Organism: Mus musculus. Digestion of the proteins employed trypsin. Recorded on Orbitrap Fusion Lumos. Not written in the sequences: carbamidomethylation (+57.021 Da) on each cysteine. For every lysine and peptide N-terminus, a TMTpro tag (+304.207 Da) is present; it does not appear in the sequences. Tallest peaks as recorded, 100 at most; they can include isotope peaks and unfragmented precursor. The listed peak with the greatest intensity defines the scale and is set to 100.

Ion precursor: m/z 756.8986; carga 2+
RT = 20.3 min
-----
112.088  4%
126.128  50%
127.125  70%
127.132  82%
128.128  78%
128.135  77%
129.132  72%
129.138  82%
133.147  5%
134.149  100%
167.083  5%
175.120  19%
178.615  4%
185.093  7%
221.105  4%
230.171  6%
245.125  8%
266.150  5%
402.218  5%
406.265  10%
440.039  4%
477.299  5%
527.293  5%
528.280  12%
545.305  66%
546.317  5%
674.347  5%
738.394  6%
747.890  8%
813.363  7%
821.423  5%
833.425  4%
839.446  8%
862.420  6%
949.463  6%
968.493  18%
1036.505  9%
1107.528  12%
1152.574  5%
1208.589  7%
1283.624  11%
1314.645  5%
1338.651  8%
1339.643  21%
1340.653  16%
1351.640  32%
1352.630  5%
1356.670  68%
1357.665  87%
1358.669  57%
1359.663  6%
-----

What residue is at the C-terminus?
R, arginine.

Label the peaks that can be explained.
| m/z | ion |
|---|---|
| 175.12 | y(1) +R |
| 545.31 | y(5) |
| 674.35 | y(6) +E |
| 862.42 | y(8) +ST |
| 949.46 | y(9) +S |
| 1036.51 | y(10) +S |
| 1107.53 | y(11) +A |
| 406.27 | b(1) +T |
| 477.30 | b(2) +A |
| 738.39 | b(5) +SSS |
| 839.45 | b(6) +T |
| 968.49 | b(7) +E |
| 1152.57 | b(9) +PS |
| 1338.65 | b(11) +VS |
| 245.13 | y(2)-NH3 |
| 527.29 | y(5)-H2O |
| 528.28 | y(5)-NH3 |
| 546.32 | b(3)-H2O |
| 821.42 | b(6)-H2O |
| 747.89 | parent-H2O 2+ |
| 167.08 | internal PS-H2O |
| 185.09 | internal PS |
| 112.09 | imm. R-NH3 |
| 126.13 | reporter ion |
| 127.13 | reporter ion |
| 127.13 | reporter ion |
| 128.13 | reporter ion |
| 128.14 | reporter ion |
| 129.13 | reporter ion |
| 129.14 | reporter ion |
| 133.15 | reporter ion |
| 134.15 | reporter ion |

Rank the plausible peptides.
1. TASSSTEPSVSR | firm, 99%

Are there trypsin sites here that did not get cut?
The peptide contains none.

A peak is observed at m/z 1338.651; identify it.
m/z 1338.651 is labelled b(11), which refers to the first 11 residues (TASSSTEPSVS), charge 1+.

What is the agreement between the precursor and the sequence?
The mass error is +4.9 ppm, as the calculated m/z is 756.8949.

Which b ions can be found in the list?
b1, b2, b5, b6, b7, b9 and b11.